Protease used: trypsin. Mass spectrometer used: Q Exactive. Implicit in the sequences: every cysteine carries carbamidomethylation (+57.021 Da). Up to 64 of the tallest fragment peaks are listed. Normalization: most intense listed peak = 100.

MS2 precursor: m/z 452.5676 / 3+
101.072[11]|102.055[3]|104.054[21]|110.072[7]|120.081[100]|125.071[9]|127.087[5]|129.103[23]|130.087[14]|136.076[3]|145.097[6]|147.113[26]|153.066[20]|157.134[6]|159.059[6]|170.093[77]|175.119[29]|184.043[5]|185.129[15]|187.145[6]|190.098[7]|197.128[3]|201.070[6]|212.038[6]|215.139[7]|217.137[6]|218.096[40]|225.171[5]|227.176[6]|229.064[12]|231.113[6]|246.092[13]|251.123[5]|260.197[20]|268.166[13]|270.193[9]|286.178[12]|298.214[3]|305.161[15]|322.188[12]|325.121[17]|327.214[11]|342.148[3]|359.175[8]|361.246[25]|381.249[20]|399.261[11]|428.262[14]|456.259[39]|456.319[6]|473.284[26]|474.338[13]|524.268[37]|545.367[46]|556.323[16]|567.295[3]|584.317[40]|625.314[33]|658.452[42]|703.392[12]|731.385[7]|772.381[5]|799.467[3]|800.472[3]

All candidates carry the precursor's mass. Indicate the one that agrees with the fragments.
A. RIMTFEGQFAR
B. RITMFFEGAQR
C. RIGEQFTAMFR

C fits best.

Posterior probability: 0.99
Marked peaks: Q immonium = 101.072 | E immonium = 102.055 | M immonium = 104.054 | F immonium = 120.081 | b(2)-NH3++ = 127.087 | y(1)+ = 175.119 | b(2)+ = 270.193 | y(2)-NH3+ = 305.161 | y(2)+ = 322.188 | b(3)+ = 327.214 | a(4)+ = 428.262 | b(4)+ = 456.259 | y(4)+ = 524.268 | a(5)+ = 556.323 | b(5)-NH3+ = 567.295 | b(5)+ = 584.317 | y(5)+ = 625.314 | a(6)+ = 703.392 | b(6)+ = 731.385 | y(6)+ = 772.381